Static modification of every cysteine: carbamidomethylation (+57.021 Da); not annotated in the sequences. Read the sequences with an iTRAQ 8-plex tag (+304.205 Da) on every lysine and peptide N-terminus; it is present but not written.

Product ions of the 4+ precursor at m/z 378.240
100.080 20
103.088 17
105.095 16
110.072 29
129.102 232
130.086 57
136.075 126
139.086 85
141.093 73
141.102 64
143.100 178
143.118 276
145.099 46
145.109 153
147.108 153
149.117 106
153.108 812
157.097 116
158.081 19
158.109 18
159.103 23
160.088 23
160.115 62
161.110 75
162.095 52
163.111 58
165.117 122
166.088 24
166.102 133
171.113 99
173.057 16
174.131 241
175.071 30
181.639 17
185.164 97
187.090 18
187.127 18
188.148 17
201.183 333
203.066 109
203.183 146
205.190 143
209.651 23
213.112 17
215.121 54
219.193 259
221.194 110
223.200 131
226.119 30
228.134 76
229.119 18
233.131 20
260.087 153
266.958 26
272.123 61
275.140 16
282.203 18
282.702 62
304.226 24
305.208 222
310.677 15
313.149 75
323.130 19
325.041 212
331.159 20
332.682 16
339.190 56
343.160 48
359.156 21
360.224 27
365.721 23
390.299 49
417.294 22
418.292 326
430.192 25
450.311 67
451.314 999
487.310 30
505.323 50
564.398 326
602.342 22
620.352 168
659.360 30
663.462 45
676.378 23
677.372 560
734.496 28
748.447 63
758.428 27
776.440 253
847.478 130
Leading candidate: LSDGVAVIK (toss-up, 60%); or LSDGVAVLK (long shot, 35%)
These differ only by I and L, which have the same mass.
Ions assigned (top candidate):
* 228.134 = GVA internal
* 260.087 = SDG internal
* 272.123 = DGV internal
* 282.702 = y2++
* 305.208 = cleaved tag
* 343.160 = DGVA internal
* 390.299 = a1+
* 417.294 = y5++
* 418.292 = b1+
* 451.314 = y1+
* 487.310 = b2-H2O+
* 505.323 = b2+
* 564.398 = y2+
* 602.342 = b3-H2O+
* 620.352 = b3+
* 659.360 = b4-H2O+
* 663.462 = y3+
* 677.372 = b4+
* 734.496 = y4+
* 748.447 = a5+
* 758.428 = b5-H2O+
* 776.440 = b5+
* 847.478 = b6+

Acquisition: Proteolysis: trypsin. MS/MS acquired on Q Exactive.